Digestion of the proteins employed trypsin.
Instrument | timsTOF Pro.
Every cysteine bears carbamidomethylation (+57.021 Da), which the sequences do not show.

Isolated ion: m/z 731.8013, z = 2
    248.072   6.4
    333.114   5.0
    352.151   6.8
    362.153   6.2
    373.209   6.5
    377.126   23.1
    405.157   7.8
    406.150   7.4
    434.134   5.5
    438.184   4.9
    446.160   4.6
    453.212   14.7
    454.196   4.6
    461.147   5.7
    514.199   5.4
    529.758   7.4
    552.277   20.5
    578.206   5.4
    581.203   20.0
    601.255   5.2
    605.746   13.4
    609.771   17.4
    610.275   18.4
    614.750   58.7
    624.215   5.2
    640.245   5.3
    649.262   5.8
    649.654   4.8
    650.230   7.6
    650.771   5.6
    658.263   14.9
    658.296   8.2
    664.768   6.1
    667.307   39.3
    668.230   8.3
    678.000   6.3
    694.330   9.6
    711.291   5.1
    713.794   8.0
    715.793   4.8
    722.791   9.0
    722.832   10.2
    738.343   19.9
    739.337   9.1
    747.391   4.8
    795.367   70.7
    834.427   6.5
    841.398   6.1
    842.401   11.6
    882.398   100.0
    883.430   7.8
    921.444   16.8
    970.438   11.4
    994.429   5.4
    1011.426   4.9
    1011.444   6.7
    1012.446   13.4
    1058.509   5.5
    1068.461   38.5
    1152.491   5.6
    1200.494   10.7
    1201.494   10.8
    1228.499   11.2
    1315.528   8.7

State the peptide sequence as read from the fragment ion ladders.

The precursor ion (m/z 731.8013, charge 2+) has a neutral mass of 1461.588 Da.

y series, C-terminal end first, starting from the mass of water plus a proton (19.018):
y(n) 453.212: +434.194 = a gap that this step does not resolve
y(n) 552.277: +99.065 = V
y(n) 667.307: +115.030 = D
y(n) 738.343: +71.036 = A
y(n) 795.367: +57.024 = G
y(n) 882.398: +87.031 = S
y(n) 1011.444: +129.046 = E
y(n) 1068.461: +57.017 = G
y(n) 1228.499: +160.038 = C(+57.02)
y(n) 1315.528: +87.029 = S
From the end of the y ladder to the whole peptide (MH+): 147.07 = F

b series, N-terminal residue first, counted from a proton (1.007):
b(n) 581.203: +580.196 = a gap that this step does not resolve
b(n) 668.230: +87.027 = S

These steps get as far as FSCGESGADV<gap 434.194>, leaving the gaps open.

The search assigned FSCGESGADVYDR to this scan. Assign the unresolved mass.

434.194: YDR, 434.191 by calculation
Total: 1461.583 Da calculated, 1461.588 Da from the precursor.

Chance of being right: 99%
Explained peaks: y3+ = 453.21; y4+ = 552.28; y5+ = 667.31; y6+ = 738.34; y7+ = 795.37; y8+ = 882.40; y9+ = 1011.44; y10+ = 1068.46; y11+ = 1228.50; y11++ = 614.75; y12+ = 1315.53; y12++ = 658.26; b5+ = 581.20; b6+ = 668.23; y11-H2O++ = 605.75; y12-H2O++ = 649.26; b3-H2O+ = 377.13; b6-H2O+ = 650.23; a6+ = 640.25; precursor-H2O++ = 722.79; SC internal = 248.07; SCGE internal = 434.13